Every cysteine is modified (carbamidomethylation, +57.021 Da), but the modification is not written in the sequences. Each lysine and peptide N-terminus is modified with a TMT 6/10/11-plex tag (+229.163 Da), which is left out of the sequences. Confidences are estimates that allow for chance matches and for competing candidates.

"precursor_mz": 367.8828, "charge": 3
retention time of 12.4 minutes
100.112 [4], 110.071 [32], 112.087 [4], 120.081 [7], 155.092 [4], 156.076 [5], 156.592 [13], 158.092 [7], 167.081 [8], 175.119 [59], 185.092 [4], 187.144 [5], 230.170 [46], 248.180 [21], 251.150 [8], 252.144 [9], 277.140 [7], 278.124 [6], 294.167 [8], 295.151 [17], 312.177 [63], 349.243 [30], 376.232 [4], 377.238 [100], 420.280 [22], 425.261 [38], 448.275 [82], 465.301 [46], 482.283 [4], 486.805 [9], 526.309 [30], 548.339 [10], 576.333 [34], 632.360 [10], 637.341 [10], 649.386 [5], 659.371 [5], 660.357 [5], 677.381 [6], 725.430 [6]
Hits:
* FAQTLHR 0.99
Chemical formula: C47[13C]4H81N14[15N]O12
Theoretical neutral mass: 1100.6294 Da
Error: -2.5 ppm
Matched intensity: 81%
Bonds covered: 6 of 6
Protein match: Protein-serine/threonine kinase (CTHT_0013820, G0S1J5)
Residues: 203-209
Residues whose order the peaks leave open: none
Peak assignments: 110.071 -> H immonium; 112.087 -> R-NH3 immonium; 120.081 -> F immonium; 156.592 -> y2²⁺; 158.092 -> y1-NH3; 175.119 -> y1; 230.170 -> whole tag; 251.150 -> int. LH; 294.167 -> y2-H2O; 295.151 -> y2-NH3; 312.177 -> y2; 349.243 -> a1; 377.238 -> b1; 420.280 -> a2; 425.261 -> y3; 448.275 -> b2; 526.309 -> y4; 548.339 -> a3; 576.333 -> b3; 637.341 -> y5-NH3; 649.386 -> a4; 659.371 -> b4-H2O; 660.357 -> b4-NH3; 677.381 -> b4

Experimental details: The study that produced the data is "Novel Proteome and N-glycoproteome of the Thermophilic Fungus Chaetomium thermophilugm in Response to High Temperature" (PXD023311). Origin (species): Thermochaetoides thermophila. Experimental condition: strain: CGMCC 3.17990; material: mycelium; medium: CCM medium; time: 3 days growth; temperature: 30, 50 and 55 °C mixed in one TMT set; fraction: 9. Enzyme: trypsin. MS instrument: Q Exactive Plus | fragmentation: HCD.